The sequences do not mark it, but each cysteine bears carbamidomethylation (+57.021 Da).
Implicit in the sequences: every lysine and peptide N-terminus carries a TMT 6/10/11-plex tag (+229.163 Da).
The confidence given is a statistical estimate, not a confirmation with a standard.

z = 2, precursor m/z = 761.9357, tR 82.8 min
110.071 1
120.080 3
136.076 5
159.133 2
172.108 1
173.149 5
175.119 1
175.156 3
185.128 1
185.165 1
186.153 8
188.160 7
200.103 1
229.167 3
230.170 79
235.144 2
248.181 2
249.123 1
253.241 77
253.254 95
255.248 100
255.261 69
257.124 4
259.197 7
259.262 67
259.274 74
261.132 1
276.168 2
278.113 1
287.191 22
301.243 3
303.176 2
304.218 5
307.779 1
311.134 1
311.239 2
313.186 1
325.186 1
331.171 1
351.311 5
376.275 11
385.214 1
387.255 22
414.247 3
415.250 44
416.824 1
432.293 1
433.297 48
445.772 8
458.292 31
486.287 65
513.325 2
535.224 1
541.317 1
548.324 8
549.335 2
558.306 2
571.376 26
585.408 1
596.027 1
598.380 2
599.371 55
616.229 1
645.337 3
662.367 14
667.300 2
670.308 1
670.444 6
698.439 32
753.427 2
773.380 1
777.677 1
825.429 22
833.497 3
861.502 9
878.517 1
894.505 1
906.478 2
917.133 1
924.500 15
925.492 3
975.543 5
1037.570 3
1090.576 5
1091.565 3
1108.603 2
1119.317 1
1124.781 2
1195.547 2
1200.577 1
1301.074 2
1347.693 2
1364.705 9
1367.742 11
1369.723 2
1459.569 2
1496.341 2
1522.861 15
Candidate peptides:
  GQAIVYNDGK (confident)
Modifications: only the fixed ones
Molecular formula: C62[13C]8H113N15[15N]2O20
Calculated monoisotopic mass: 1521.8557 Da
Precursor error: +0.8 ppm
Matched intensity: 46%
Bonds covered: 9 of 9
Protein: Succinate dehydrogenase (Ubiquinone) flavoprotein subunit (MGAL_10B018239, A0A8B6D2H6)
Taxon: Mytilus galloprovincialis
Observed mass: 1521.857 Da
Fragment assignments: 376.28: y1 | 433.30: y2 | 548.32: y3 | 662.37: y4 | 825.43: y5 | 924.50: y6 | 287.19: b1 | 415.25: b2 | 486.29: b3 | 599.37: b4 | 698.44: b5 | 861.50: b6 | 975.54: b7 | 1090.58: b8 | 645.34: y4-NH3 | 259.20: a1 | 387.26: a2 | 458.29: a3 | 571.38: a4 | 670.44: a5 | 753.43: precursor-NH3^2+ | 1522.86: precursor | 313.19: internal QAI | 136.08: Y immonium | 230.17: cleaved tag

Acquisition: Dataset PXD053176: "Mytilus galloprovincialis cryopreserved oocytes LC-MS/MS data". This sample is of Mytilus galloprovincialis origin. Recorded for this sample: material: oocytes; multiplexed conditions: seawater control, DMSO 1.5 M, ethylene glycol 1.5 M, each cryoprotectant with flash freezing or monitored slow freezing; fraction: 4. The digesting enzyme was trypsin. These spectra were measured on LTQ Orbitrap Elite.